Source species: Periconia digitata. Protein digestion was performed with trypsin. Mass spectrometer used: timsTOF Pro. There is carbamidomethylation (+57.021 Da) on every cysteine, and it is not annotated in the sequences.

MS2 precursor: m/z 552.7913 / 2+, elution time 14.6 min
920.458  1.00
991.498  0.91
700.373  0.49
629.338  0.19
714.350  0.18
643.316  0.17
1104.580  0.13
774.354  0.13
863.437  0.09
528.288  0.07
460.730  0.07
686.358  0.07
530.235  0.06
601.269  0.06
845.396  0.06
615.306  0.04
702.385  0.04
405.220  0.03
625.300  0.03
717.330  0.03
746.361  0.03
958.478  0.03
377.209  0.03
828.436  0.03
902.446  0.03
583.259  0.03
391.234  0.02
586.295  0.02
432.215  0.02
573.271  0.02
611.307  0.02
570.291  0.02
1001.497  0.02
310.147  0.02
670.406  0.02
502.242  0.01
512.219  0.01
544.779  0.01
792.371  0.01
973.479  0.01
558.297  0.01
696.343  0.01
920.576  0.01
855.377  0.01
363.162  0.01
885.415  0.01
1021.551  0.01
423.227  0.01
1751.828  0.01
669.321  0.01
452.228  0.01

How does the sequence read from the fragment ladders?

The precursor appears at m/z 552.7913 with charge 2+; its neutral mass is 1103.568 Da.

y ladder, starting at 19.018 for water plus a proton, read from the C-terminus:
y 391.234: +372.216 = an unassigned stretch
y 528.288: +137.054 = H
y 629.338: +101.050 = T
y 700.373: +71.035 = A
y 863.437: +163.064 = Y
y 920.458: +57.021 = G
y 991.498: +71.040 = A
The last y ion falls 113.08 short of MH+, which corresponds to L/I

Take a proton (1.007) as the start and read the b series from the N-terminus:
b 714.350: +713.343 = an unassigned stretch
b 958.478: +244.128 = a gap that may be F + P, or L/I + M (this step gives no order)
Delta (MH+ - H2O - last b): 128.09 = K

These singly charged ions give only part of the sequence: LAGYATH[244.128]K. Read L as L or I.

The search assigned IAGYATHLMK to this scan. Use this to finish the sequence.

LM accounts for the 244.128 gap (calc. 244.125).
Calculated mass 1103.580 Da; observed 1103.568 Da.

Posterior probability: 0.99
Identified fragments: 391.234: y3 | 528.288: y4 | 629.338: y5 | 700.373: y6 | 863.437: y7 | 432.215: y7 2+ | 920.458: y8 | 460.730: y8 2+ | 991.498: y9 | 714.350: b7 | 958.478: b9 | 902.446: y8-H2O | 452.228: y8-NH3 2+ | 973.479: y9-H2O | 696.343: b7-H2O | 405.220: b8-H2O 2+ | 686.358: a7 | 1104.580: prec | 310.147: int(ATH) | 363.162: int(AGYA)